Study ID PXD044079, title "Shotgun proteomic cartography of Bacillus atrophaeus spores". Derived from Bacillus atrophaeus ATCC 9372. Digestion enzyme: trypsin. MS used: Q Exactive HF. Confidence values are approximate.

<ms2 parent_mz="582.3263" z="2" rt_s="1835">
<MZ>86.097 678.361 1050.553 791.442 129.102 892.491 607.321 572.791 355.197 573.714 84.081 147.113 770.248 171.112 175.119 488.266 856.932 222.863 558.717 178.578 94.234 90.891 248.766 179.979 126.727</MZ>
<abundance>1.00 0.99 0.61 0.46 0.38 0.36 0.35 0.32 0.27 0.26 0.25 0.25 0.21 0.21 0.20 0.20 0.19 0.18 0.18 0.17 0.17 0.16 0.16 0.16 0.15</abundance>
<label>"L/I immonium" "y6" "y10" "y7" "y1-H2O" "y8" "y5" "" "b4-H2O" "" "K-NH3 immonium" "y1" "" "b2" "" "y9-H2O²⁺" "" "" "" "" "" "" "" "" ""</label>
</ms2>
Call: IGTTLAMNSKK
Confidence in the match: 0.99
Elemental formula: C49H90N14O16S | Error: +0.0 ppm | Intensity explained: 68% | Cleavages seen: 7 of 10 | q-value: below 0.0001 | Organism: Bacillus atrophaeus | Neutral mass: 1162.638 Da | Stretches of unproven order: M7-K10